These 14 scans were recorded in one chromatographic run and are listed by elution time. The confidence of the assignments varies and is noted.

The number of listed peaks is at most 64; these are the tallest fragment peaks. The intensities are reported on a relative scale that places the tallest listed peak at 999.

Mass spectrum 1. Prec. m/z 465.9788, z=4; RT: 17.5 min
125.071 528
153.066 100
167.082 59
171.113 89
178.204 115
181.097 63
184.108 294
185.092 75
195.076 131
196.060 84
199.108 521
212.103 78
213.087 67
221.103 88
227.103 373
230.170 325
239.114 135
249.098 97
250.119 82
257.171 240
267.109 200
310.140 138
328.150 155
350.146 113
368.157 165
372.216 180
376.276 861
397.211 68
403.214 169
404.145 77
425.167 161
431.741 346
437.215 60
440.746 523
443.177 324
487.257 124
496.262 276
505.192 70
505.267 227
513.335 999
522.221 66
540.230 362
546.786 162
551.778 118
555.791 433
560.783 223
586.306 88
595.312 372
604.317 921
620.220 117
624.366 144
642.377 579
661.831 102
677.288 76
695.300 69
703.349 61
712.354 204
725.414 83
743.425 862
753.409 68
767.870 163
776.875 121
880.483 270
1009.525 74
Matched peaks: 376.276 [y1 +K[TMT6plex]] | 513.335 [y2 +H] | 257.171 [y2²⁺] | 642.377 [y3 +E] | 743.425 [y4 +T] | 372.216 [y4²⁺] | 880.483 [y5 +H] | 440.746 [y5²⁺] | 1009.525 [y6 +E] | 505.267 [y6²⁺] | 555.791 [y7²⁺ +T] | 604.317 [y8²⁺ +P] | 403.214 [y8³⁺] | 661.831 [y9²⁺ +D] | 712.354 [y10²⁺ +T] | 776.875 [y11²⁺ +E] | 212.103 [b2 +NP] | 624.366 [y3-H2O] | 725.414 [y4-H2O] | 431.741 [y5-H2O²⁺] | 496.262 [y6-H2O²⁺] | 546.786 [y7-H2O²⁺] | 595.312 [y8-H2O²⁺] | 703.349 [y10-H2O²⁺] | 767.870 [y11-H2O²⁺] | 195.076 [b2-NH3] | 522.221 [b5-NH3] | 184.108 [a2] | 171.113 [int. PT-CO] | 181.097 [int. PT-H2O] | 185.092 [int. DP-CO] | 199.108 [int. PT] | 213.087 [int. DP] | 221.103 [int. HT-H2O] | 227.103 [int. PE] | 239.114 [int. HT] | 249.098 [int. EH-H2O] | 267.109 [int. EH] | 310.140 [int. PET-H2O] | 328.150 [int. PET] | 350.146 [int. TEH-H2O] | 368.157 [int. TEH] | 443.177 [int. PETD] | 540.230 [int. PPETD] | 695.300 [int. PTEHTE] | 230.170 [tag ion]
Peptide candidates:
#1 NPPETDPTEHTEHK[TMT6plex], 99%

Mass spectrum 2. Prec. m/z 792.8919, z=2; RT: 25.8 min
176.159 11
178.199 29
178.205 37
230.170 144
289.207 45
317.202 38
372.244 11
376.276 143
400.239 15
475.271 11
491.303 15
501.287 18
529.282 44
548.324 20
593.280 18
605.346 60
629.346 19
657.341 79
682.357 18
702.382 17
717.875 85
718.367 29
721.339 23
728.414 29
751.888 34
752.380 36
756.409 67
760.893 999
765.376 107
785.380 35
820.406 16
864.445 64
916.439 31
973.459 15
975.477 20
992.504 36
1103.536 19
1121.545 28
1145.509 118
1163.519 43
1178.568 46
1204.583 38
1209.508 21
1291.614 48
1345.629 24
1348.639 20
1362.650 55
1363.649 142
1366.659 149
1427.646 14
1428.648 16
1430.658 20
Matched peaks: 376.276 [y1 +K[TMT6plex]] | 491.303 [y2 +D] | 548.324 [y3 +G] | 605.346 [y4 +G] | 765.376 [y5 +C[Carbamidomethyl]] | 864.445 [y6 +V] | 992.504 [y7 +Q] | 1121.545 [y8 +E] | 317.202 [b1 +[TMT6plex]-S] | 593.280 [b3 +M[Oxidation]E] | 721.339 [b4 +Q] | 820.406 [b5 +V] | 1209.508 [b9] | 975.477 [y7-NH3] | 1103.536 [y8-H2O] | 1204.583 [y9-CH4SO] | 400.239 [b2-CH4SO] | 529.282 [b3-CH4SO] | 657.341 [b4-CH4SO] | 756.409 [b5-CH4SO] | 916.439 [b6-CH4SO] | 973.459 [b7-CH4SO] | 1145.509 [b9-CH4SO] | 289.207 [a1] | 760.893 [p-CH4SO²⁺] | 230.170 [tag ion]
Peptide candidates:
#1 [TMT6plex]-SM[Oxidation]EQVC[Carbamidomethyl]GGDK[TMT6plex], 99%

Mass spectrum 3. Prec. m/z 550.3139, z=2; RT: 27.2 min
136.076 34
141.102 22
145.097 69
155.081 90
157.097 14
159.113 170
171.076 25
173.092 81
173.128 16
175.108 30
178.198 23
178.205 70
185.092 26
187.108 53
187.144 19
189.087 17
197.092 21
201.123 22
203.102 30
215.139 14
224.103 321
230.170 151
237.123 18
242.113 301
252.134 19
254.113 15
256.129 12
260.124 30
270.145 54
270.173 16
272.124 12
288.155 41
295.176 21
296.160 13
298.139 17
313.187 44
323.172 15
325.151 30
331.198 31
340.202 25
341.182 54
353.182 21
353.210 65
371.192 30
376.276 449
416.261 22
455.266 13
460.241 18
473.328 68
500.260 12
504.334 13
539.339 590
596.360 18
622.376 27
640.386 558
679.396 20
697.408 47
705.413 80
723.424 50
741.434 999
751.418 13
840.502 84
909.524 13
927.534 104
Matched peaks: 376.276 [y1 +K[TMT6plex]] | 539.339 [y2 +Y] | 640.386 [y3 +T] | 741.434 [y4 +T] | 840.502 [y5 +V] | 927.534 [y6 +S] | 173.092 [b2 +AT] | 260.124 [b3 +S] | 460.241 [b5 +VT] | 622.376 [y3-H2O] | 723.424 [y4-H2O] | 909.524 [y6-H2O] | 455.266 [y6-H2O²⁺] | 155.081 [b2-H2O] | 242.113 [b3-H2O] | 341.182 [b4-H2O] | 145.097 [a2] | 159.113 [int. SV-CO] | 171.076 [int. TS-H2O] | 173.128 [int. VT-CO] | 175.108 [int. TT-CO] | 185.092 [int. TT-H2O] | 187.108 [int. SV] | 189.087 [int. TS] | 201.123 [int. VT] | 203.102 [int. TT] | 270.145 [int. TSV-H2O] | 288.155 [int. TSV] | 136.076 [immonium Y] | 230.170 [tag ion]
Peptide candidates:
#1 ATSVTTYK[TMT6plex], 99%

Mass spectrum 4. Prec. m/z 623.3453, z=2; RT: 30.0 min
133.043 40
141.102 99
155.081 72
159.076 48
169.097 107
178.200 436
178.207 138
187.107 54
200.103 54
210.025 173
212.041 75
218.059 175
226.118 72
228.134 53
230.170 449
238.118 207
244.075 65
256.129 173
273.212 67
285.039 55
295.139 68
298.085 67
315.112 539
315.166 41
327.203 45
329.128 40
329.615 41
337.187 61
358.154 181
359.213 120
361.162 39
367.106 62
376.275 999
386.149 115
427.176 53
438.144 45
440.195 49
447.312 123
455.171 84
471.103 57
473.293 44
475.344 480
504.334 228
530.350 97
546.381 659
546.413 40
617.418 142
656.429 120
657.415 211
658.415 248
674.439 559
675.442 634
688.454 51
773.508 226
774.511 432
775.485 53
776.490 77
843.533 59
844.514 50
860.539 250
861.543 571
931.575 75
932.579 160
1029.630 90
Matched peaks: 376.275 [y1 +K[TMT6plex]] | 475.344 [y2 +V] | 546.381 [y3 +A] | 674.439 [y4 +Q] | 773.508 [y5 +V] | 860.539 [y6 +S] | 931.575 [y7 +A] | 218.059 [b2 +C[Carbamidomethyl]G] | 315.112 [b3 +P] | 386.149 [b4 +A] | 656.429 [y4-H2O] | 657.415 [y4-NH3] | 455.171 [b5-H2O] | 133.043 [a1] | 358.154 [a4] | 141.102 [int. PA-CO] | 155.081 [int. GP] | 159.076 [int. AS] | 169.097 [int. PA] | 187.107 [int. SV] | 200.103 [int. QA] | 226.118 [int. GPA] | 228.134 [int. VQ] | 238.118 [int. PAS-H2O] | 256.129 [int. PAS] | 315.166 [int. SVQ] | 230.170 [tag ion]
Peptide candidates:
#1 C[Carbamidomethyl]GPASVQAVK[TMT6plex], 99%

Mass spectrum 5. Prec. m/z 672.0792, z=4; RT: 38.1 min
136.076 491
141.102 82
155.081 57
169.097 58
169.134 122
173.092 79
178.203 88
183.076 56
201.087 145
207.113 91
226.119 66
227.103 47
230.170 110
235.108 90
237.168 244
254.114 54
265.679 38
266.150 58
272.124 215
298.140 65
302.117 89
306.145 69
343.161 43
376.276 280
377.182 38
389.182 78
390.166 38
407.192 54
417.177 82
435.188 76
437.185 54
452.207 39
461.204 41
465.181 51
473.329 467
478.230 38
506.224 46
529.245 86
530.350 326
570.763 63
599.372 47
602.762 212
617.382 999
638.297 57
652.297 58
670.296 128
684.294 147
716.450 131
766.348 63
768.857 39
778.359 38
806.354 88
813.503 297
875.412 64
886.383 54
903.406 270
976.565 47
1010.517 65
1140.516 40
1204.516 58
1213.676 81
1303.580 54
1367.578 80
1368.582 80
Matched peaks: 376.276 [y1 +K[TMT6plex]] | 473.329 [y2 +P] | 237.168 [y2²⁺] | 530.350 [y3 +G] | 265.679 [y3²⁺] | 617.382 [y4 +S] | 716.450 [y5 +V] | 813.503 [y6 +P] | 976.565 [y7 +Y] | 201.087 [b2 +EA] | 272.124 [b3 +A] | 435.188 [b4 +Y] | 506.224 [b5 +A] | 599.372 [y4-H2O] | 1213.676 [y10-CH4SO] | 183.076 [b2-H2O] | 254.114 [b3-H2O] | 417.177 [b4-H2O] | 173.092 [a2] | 407.192 [a4] | 478.230 [a5] | 141.102 [int. AP-CO] | 155.081 [int. PG] | 169.097 [int. AP] | 207.113 [int. AY-CO] | 235.108 [int. AY] | 266.150 [int. APP] | 302.117 [int. PGM[Oxidation]] | 306.145 [int. AAY] | 377.182 [int. AAYA] | 465.181 [int. PGM[Oxidation]Y] | 136.076 [immonium Y] | 230.170 [tag ion]
Peptide candidates:
#1 EAAYAPPASGNQNHPGM[Oxidation]YPVSGPK[TMT6plex], 60%
#2 EAAYAPPASGNQNHP[Oxidation]GMYPVSGPK[TMT6plex], 25%

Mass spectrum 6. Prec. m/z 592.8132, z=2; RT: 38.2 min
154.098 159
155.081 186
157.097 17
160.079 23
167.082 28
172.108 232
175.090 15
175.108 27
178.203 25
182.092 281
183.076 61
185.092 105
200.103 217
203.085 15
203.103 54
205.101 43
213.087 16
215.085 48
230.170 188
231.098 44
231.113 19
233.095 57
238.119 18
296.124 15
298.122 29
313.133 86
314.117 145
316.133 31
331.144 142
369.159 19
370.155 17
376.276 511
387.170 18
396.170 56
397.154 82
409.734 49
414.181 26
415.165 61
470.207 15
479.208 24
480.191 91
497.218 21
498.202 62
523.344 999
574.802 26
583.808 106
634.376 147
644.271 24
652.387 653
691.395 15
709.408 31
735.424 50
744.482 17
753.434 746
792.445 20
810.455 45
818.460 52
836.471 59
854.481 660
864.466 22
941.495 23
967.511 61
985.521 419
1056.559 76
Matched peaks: 376.276 [y1 +K[TMT6plex]] | 523.344 [y2 +F] | 652.387 [y3 +E] | 753.434 [y4 +T] | 854.481 [y5 +T] | 985.521 [y6 +M] | 1056.559 [y7 +A] | 200.103 [b2 +QA] | 331.144 [b3 +M] | 634.376 [y3-H2O] | 735.424 [y4-H2O] | 836.471 [y5-H2O] | 967.511 [y6-H2O] | 182.092 [b2-H2O] | 183.076 [b2-NH3] | 313.133 [b3-H2O] | 314.117 [b3-NH3] | 414.181 [b4-H2O] | 415.165 [b4-NH3] | 644.271 [b6-H2O] | 172.108 [a2] | 583.808 [p-H2O²⁺] | 175.090 [int. AM-CO] | 175.108 [int. TT-CO] | 185.092 [int. TT-H2O] | 203.085 [int. AM] | 203.103 [int. TT] | 205.101 [int. MT-CO] | 213.087 [int. TE-H2O] | 215.085 [int. MT-H2O] | 231.098 [int. TE] | 233.095 [int. MT] | 230.170 [tag ion]
Peptide candidates:
#1 QAMTTEFK[TMT6plex], 99%

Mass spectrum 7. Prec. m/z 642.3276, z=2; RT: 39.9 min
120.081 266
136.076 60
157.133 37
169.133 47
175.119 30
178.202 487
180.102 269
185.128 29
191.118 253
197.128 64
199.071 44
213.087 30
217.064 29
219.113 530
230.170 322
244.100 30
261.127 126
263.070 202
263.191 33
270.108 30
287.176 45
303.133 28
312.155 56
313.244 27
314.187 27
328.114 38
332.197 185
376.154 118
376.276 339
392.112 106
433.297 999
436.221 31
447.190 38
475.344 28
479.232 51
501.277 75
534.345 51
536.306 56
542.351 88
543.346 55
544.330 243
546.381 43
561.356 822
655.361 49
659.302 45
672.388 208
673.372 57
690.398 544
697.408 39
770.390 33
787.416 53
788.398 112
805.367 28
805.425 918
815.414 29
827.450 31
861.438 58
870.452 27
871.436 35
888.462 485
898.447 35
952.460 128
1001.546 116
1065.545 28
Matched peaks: 376.276 [y1 +K[TMT6plex]] | 433.297 [y2 +G] | 561.356 [y3 +Q] | 690.398 [y4 +E] | 805.425 [y5 +D] | 952.460 [y6 +M[Oxidation]] | 1065.545 [y7 +L] | 219.113 [b2 +FA] | 332.197 [b3 +L] | 479.232 [b4 +M[Oxidation]] | 543.346 [y3-H2O] | 544.330 [y3-NH3] | 672.388 [y4-H2O] | 673.372 [y4-NH3] | 787.416 [y5-H2O] | 788.398 [y5-NH3] | 888.462 [y6-CH4SO] | 1001.546 [y7-CH4SO] | 314.187 [b3-H2O] | 659.302 [b6-CH4SO] | 191.118 [a2] | 157.133 [int. AL-CO] | 185.128 [int. AL] | 261.127 [int. LM[Oxidation]] | 263.070 [int. M[Oxidation]D] | 376.154 [int. LM[Oxidation]D] | 392.112 [int. M[Oxidation]DE] | 447.190 [int. ALM[Oxidation]D] | 120.081 [immonium F] | 230.170 [tag ion]
Peptide candidates:
#1 FALM[Oxidation]DEQGK[TMT6plex], 99%

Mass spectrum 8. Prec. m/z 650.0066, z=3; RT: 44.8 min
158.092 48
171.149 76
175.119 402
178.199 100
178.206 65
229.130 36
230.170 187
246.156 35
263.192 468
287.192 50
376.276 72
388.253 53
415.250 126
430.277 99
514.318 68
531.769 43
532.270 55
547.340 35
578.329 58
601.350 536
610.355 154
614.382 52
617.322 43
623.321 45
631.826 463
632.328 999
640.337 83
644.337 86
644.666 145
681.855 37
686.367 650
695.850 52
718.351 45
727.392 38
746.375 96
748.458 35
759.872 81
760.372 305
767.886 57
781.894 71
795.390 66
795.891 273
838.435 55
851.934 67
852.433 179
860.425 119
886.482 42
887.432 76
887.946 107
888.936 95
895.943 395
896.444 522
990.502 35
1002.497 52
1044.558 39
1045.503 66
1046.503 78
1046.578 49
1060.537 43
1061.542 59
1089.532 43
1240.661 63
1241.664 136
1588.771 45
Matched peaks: 175.119 [y1 +R] | 246.156 [y2 +A] | 430.277 [y4 +AL] | 531.769 [y9²⁺] | 631.826 [y11²⁺ +LS] | 287.192 [b1 +[TMT6plex]-G] | 415.250 [b2 +Q] | 514.318 [b3 +V] | 686.367 [b5 +GD] | 886.482 [b7 +LS] | 158.092 [y1-NH3] | 229.130 [y2-NH3] | 1045.503 [y9-NH3] | 644.337 [p-NH3³⁺] | 230.170 [tag ion] | 532.270 [y9²⁺ 13C] | 644.666 [p-NH3³⁺ 13C] | 1046.503 [y9-NH3 13C]
Peptide candidates:
#1 [TMT6plex]-GQVGDLSPQQQEALAR with a sodium ion in place of a proton (+21.982 Da); the site is not settled, 90%

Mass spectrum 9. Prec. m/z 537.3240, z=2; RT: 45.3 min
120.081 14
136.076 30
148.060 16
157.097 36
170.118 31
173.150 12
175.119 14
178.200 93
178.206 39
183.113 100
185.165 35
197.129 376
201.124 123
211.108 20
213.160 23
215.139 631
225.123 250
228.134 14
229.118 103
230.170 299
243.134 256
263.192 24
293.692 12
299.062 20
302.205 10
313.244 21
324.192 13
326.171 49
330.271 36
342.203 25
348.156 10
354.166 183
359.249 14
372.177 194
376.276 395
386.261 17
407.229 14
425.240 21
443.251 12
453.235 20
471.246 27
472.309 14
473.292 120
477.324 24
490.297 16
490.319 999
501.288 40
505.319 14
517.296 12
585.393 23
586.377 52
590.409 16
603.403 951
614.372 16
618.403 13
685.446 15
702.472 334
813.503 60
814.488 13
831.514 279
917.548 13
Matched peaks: 376.276 [y1 +K[TMT6plex]] | 490.319 [y2 +N] | 603.403 [y3 +L] | 702.472 [y4 +V] | 831.514 [y5 +E] | 243.134 [b2 +EI] | 372.177 [b3 +E] | 471.246 [b4 +V] | 359.249 [y1-NH3] | 472.309 [y2-H2O] | 473.292 [y2-NH3] | 585.393 [y3-H2O] | 586.377 [y3-NH3] | 685.446 [y4-NH3] | 813.503 [y5-H2O] | 814.488 [y5-NH3] | 225.123 [b2-H2O] | 354.166 [b3-H2O] | 453.235 [b4-H2O] | 215.139 [a2] | 443.251 [a4] | 185.165 [int. VL-CO] | 201.124 [int. EV-CO] | 211.108 [int. EV-H2O] | 213.160 [int. VL] | 228.134 [int. LN] | 229.118 [int. EV] | 324.192 [int. IEV-H2O] | 342.203 [int. IEV] | 230.170 [tag ion]
Peptide candidates:
#1 EIEVLNK[TMT6plex], 99%

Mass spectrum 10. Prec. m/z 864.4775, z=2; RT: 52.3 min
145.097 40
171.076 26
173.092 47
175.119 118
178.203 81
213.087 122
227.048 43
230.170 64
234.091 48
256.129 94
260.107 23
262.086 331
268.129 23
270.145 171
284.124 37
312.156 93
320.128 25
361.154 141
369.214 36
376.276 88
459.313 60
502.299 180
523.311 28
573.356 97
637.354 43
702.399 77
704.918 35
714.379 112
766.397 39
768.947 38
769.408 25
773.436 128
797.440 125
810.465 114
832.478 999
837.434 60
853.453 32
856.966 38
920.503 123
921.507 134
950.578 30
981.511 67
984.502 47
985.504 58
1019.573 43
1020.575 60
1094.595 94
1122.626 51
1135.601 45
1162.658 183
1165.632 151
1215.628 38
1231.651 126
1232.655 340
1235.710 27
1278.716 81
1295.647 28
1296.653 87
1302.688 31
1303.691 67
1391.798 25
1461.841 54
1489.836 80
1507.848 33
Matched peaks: 175.119 [y1 +R] | 502.299 [y4 +VVE] | 714.379 [y6 +PD] | 704.918 [y12²⁺] | 173.092 [b2 +TA] | 320.128 [b3 +M[Oxidation]] | 853.453 [y7-NH3] | 981.511 [y8-NH3] | 1165.632 [y10-NH3] | 1278.716 [y11-NH3] | 1391.798 [y12-NH3] | 256.129 [b3-CH4SO] | 369.214 [b4-CH4SO] | 950.578 [b9-CH4SO] | 1094.595 [b10-NH3] | 1162.658 [b11-CH4SO] | 1489.836 [b14-CH4SO] | 145.097 [a2] | 832.478 [p-CH4SO²⁺]
Peptide candidates:
#1 TAM[Oxidation]LLALQRPDVVER, 85%

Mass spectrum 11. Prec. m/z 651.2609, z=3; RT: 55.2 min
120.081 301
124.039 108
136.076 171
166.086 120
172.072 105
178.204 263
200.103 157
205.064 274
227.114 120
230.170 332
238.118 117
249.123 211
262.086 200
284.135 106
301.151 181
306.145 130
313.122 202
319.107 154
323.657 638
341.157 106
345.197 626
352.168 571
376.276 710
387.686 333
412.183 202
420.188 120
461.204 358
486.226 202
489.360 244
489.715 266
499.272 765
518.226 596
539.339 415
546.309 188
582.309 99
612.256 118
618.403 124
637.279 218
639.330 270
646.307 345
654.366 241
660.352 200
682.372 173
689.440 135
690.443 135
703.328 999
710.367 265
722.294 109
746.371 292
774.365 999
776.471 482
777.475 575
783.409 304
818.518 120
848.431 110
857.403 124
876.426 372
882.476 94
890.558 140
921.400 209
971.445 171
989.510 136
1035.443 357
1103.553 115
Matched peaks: 166.086 [y1 +F] | 313.122 [y2 +M[Oxidation]] | 345.197 [b1 +[TMT6plex]-D] | 499.272 [b3 +PG] | 921.400 [b7] | 1035.443 [b9 +GG] | 249.123 [y2-CH4SO] | 306.145 [y3-CH4SO] | 420.188 [y5-CH4SO] | 722.294 [y9-CH4SO] | 120.081 [immonium F] | 230.170 [tag ion]
Peptide candidates:
#1 [TMT6plex]-DPGMGAM[Dioxidation]GGMGGGMGGGM[Oxidation]F, 20%
#2 [TMT6plex]-DPGM[Dioxidation]GAMGGMGGGMGGGM[Oxidation]F, 20%

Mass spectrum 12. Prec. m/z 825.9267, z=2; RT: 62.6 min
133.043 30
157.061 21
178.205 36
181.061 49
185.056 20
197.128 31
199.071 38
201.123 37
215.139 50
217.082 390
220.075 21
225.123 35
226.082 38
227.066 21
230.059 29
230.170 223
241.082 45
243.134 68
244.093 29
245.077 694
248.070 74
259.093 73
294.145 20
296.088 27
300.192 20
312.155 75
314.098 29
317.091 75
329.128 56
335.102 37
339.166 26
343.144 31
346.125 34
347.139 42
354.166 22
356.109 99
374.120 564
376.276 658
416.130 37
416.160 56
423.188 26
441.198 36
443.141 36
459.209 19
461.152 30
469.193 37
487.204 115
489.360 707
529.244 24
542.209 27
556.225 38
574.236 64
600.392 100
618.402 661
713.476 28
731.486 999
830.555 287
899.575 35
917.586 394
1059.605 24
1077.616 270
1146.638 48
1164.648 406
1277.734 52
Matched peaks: 376.276 [y1 +K[TMT6plex]] | 489.360 [y2 +L] | 618.402 [y3 +E] | 731.486 [y4 +L] | 830.555 [y5 +V] | 917.586 [y6 +S] | 1077.616 [y7 +C[Carbamidomethyl]] | 1164.648 [y8 +S] | 1277.734 [y9 +L] | 245.077 [b2 +DE] | 374.120 [b3 +E] | 487.204 [b4 +L] | 574.236 [b5 +S] | 600.392 [y3-H2O] | 713.476 [y4-H2O] | 899.575 [y6-H2O] | 1059.605 [y7-H2O] | 1146.638 [y8-H2O] | 227.066 [b2-H2O] | 356.109 [b3-H2O] | 469.193 [b4-H2O] | 556.225 [b5-H2O] | 217.082 [a2] | 346.125 [a3] | 459.209 [a4] | 201.123 [int. LS] | 215.139 [int. EL-CO] | 220.075 [int. SC[Carbamidomethyl]-CO] | 225.123 [int. EL-H2O] | 230.059 [int. SC[Carbamidomethyl]-H2O] | 241.082 [int. EE-H2O] | 243.134 [int. EL] | 248.070 [int. SC[Carbamidomethyl]] | 259.093 [int. EE] | 300.192 [int. SVL] | 317.091 [int. SC[Carbamidomethyl]S-H2O] | 329.128 [int. C[Carbamidomethyl]SV-H2O] | 335.102 [int. SC[Carbamidomethyl]S] | 347.139 [int. C[Carbamidomethyl]SV] | 133.043 [immonium C(cam)] | 230.170 [tag ion]
Peptide candidates:
#1 DEELSC[Carbamidomethyl]SVLELK[TMT6plex], 99%

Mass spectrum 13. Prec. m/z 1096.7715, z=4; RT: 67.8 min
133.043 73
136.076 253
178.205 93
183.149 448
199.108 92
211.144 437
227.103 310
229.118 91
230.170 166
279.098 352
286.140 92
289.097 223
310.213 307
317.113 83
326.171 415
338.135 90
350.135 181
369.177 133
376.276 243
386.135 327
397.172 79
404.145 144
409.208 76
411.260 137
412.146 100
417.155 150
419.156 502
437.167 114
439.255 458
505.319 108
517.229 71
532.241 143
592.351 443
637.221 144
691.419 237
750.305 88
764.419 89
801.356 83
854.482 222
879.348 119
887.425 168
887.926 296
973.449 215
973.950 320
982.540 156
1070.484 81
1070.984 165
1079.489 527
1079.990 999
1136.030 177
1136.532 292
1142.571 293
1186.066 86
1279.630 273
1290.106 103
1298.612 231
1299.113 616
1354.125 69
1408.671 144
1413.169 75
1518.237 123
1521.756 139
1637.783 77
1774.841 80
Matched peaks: 376.276 [y1 +K[TMT6plex]] | 505.319 [y2 +E] | 592.351 [y3 +S] | 1279.630 [y10] | 1290.106 [y22²⁺] | 133.043 [immonium C(cam)] | 136.076 [immonium Y] | 230.170 [tag ion]
Peptide candidates:
#1 [TMT6plex]-RNNSYTC[Carbamidomethyl]YTAAIC[Carbamidomethyl]GMPVHTTFRASDTSSAPEDSEK[TMT6plex] isolated at M+1, 55%

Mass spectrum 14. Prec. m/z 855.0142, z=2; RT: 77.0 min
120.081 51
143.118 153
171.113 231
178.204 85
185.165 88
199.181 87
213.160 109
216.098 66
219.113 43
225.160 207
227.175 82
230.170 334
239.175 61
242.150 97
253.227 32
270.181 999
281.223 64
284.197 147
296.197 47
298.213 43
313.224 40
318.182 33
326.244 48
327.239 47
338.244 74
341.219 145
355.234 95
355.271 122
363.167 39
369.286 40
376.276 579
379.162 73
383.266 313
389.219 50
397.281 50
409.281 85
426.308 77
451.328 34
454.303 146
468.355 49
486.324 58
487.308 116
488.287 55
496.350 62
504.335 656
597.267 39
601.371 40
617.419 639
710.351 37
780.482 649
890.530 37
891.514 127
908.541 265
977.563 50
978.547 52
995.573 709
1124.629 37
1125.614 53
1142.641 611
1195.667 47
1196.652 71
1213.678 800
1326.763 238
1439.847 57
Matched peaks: 376.276 [y1 +K[TMT6plex]] | 504.335 [y2 +Q] | 617.419 [y3 +L] | 780.482 [y4 +Y] | 908.541 [y5 +Q] | 995.573 [y6 +S] | 1142.641 [y7 +F] | 1213.678 [y8 +A] | 1326.763 [y9 +I] | 1439.847 [y10 +L] | 171.113 [b2 +GL] | 270.181 [b3 +V] | 383.266 [b4 +L] | 496.350 [b5 +I] | 486.324 [y2-H2O] | 487.308 [y2-NH3] | 891.514 [y5-NH3] | 977.563 [y6-H2O] | 978.547 [y6-NH3] | 1124.629 [y7-H2O] | 1125.614 [y7-NH3] | 1195.667 [y8-H2O] | 1196.652 [y8-NH3] | 143.118 [a2] | 355.271 [a4] | 468.355 [a5] | 185.165 [int. LV-CO] | 199.181 [int. LI-CO] | 213.160 [int. LV] | 216.098 [int. SQ] | 219.113 [int. AF] | 227.175 [int. LI] | 242.150 [int. LQ] | 298.213 [int. LIA] | 326.244 [int. LVL] | 363.167 [int. FSQ] | 379.162 [int. SQY] | 397.281 [int. VLIA] | 120.081 [immonium F] | 230.170 [tag ion]
Peptide candidates:
#1 GLVLIAFSQYLQK[TMT6plex], 99%

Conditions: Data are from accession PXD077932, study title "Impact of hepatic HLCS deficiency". Taxonomy: Mus musculus. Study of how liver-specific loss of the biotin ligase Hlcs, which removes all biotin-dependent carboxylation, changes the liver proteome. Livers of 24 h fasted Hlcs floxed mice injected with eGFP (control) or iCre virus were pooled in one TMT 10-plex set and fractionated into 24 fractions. Conditions of this sample: run type: fraction series; material: liver; genotype: Hlcs floxed; time: 24 h fasted; tmt mix: eGFP-injected control and iCre-injected Hlcs liver knockout; fraction: 23. Digestion of the proteins employed trypsin. Acquisition: HCD on Orbitrap Fusion Lumos.